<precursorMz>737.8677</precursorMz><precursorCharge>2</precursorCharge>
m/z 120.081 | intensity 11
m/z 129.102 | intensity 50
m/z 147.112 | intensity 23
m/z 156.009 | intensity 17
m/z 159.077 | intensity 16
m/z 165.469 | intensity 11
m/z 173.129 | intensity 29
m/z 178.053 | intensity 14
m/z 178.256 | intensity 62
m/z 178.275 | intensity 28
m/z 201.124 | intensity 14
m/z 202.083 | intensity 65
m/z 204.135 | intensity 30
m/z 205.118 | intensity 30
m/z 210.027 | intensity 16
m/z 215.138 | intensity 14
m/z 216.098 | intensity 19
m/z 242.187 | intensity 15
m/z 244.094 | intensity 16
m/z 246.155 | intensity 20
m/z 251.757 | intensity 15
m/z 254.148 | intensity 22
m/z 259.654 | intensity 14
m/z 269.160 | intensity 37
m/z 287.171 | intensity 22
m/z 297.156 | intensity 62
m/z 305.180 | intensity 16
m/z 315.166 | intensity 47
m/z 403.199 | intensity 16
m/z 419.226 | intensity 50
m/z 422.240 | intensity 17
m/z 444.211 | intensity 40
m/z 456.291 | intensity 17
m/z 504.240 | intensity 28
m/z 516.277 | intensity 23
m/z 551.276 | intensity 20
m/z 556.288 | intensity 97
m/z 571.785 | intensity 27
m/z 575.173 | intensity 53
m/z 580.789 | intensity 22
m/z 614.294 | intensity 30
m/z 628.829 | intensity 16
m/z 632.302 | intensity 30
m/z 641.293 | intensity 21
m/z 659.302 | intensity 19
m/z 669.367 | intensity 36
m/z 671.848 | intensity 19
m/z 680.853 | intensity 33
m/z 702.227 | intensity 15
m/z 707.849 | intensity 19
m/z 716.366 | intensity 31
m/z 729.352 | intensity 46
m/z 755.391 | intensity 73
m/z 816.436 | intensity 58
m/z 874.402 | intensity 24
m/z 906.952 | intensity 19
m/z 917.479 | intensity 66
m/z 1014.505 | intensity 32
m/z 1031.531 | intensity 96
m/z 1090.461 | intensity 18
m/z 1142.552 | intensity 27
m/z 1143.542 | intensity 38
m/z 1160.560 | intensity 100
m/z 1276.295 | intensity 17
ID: (+43.01)-ASLENTFIHNTGK [90%]
Molecular formula: C63H99N19O22 | Explained intensity: 63% | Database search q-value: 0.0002 | Protein match: Receptor-type tyrosine-protein phosphatase zeta (Ptprz1, B9EKR1) | Organism: Mus musculus | Measured neutral mass: 1473.721 Da
Fragment ions:
- immonium F, 120.081
- y1-H2O, 129.102
- y1, 147.112
- internal TG, 159.077
- internal SL-CO, 173.129
- internal SL, 201.124
- b2, 202.083
- y2, 204.135
- internal NT, 216.098
- internal EN, 244.094
- a3, 287.171
- b3-H2O, 297.156
- y3, 305.180
- b3, 315.166
- y4, 419.226
- b4, 444.211
- y9²⁺, 516.277
- y5, 556.288
- y10-H2O²⁺, 571.785
- y10²⁺, 580.789
- y11-NH3²⁺, 628.829
- b6-H2O, 641.293
- b6, 659.302
- y6, 669.367
- y12-H2O²⁺, 671.848
- y12²⁺, 680.853
- p-NH3²⁺, 729.352
- y7, 816.436
- y8, 917.479
- y9-NH3, 1014.505
- y9, 1031.531
- y10-H2O, 1142.552
- y10-NH3, 1143.542
- y10, 1160.560

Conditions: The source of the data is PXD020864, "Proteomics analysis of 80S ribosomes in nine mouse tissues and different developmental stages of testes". The sample is from Mus musculus. enzyme=trypsin. Fragment spectra were generated by HCD and measured on Orbitrap Fusion Lumos.